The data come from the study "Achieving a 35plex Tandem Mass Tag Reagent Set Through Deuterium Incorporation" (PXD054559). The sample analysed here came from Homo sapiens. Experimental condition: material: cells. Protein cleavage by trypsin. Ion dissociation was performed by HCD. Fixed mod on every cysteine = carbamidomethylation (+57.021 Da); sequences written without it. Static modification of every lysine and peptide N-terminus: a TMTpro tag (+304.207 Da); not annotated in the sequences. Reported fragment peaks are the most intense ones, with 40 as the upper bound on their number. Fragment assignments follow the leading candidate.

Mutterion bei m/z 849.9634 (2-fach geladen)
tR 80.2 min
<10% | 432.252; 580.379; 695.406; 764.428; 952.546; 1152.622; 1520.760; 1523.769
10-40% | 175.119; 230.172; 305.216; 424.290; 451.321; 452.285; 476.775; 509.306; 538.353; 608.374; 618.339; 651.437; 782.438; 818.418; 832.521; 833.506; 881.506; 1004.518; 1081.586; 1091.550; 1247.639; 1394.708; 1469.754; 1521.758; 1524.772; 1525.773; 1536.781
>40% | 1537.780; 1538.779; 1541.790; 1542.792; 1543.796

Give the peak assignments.
175.12 -> y1 +R; 618.34 -> y6; 818.42 -> y8 +AE; 1004.52 -> y10 +SV; 1091.55 -> y11 +S; 1247.64 -> y13 +GV; 452.29 -> b1 +F; 509.31 -> b2 +G; 608.37 -> b3 +V; 695.41 -> b4 +S; 782.44 -> b5 +S; 881.51 -> b6 +V; 952.55 -> b7 +A; 1081.59 -> b8 +E; 1152.62 -> b9 +A; 764.43 -> b5-H2O; 424.29 -> a1; 580.38 -> a3; 305.22 -> intact tag

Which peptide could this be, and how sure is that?
FGVSSVAEAMALGR
Confidence: 0.99

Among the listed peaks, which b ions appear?
b1, b2, b3, b4, b5, b6, b7, b8 and b9.

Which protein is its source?
DNA polymerase delta catalytic subunit (POLD1, P28340), residues 763 to 776.

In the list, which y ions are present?
y1, y6, y8, y10, y11 and y13.

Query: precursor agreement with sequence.
The calculated m/z is 849.9620, so the error is +1.6 ppm.